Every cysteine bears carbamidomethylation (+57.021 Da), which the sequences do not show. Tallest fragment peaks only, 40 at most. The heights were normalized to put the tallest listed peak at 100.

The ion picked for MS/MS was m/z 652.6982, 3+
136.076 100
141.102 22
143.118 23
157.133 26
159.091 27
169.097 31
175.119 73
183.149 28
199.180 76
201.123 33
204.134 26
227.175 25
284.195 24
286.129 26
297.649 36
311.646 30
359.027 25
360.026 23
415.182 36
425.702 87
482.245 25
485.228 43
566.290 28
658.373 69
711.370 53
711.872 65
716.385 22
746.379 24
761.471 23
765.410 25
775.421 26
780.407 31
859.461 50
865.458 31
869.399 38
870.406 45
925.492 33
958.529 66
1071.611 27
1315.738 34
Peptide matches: {"LLGLEDMDKILVLDRGR": "90%"}
Modifications: none
Theoretical neutral mass: 1955.0874 Da
Error: -7.5 ppm
Matched intensity: 28%
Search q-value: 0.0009
Protein: Putative multidrug export ATP-binding/permease protein (MOOR_11930, A0A1J5JHT4)
Protein positions: 572-588
Species: Neomoorella thermoacetica
Measured neutral mass: 1955.073 Da
Order not fixed by the main ion series: E5-D6, M7-G16
Matched peaks:
- 175.119: y1 +R
- 1315.738: y11
- 658.373: y11 2+
- 780.407: y13 2+ +ED
- 865.458: y15 2+ +GL
- 227.175: b2 +LL
- 284.195: b3 +G
- 869.399: b8-H2O
- 199.180: a2
- 415.182: internal GLED

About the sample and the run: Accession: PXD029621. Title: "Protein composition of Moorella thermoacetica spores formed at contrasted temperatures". The sample was sourced from Moorella thermoacetica ATCC 39073. The study asks how sporulation temperature affects the structure and protein composition of Moorella thermoacetica spores. Spores were produced at the optimal (55 °C) or low-limit (45 °C) temperature, and total spore protein extracts were compared by label-free shotgun proteomics on three biological replicates per temperature. Conditions of this sample: strain: ATCC 39073; material: spores; treatment: sporulation at 55 °C; medium: meat liver agar; extract: total spore protein extract. Protein digestion was performed with trypsin. The spectra come from Exactive Plus, and fragmentation was by HCD.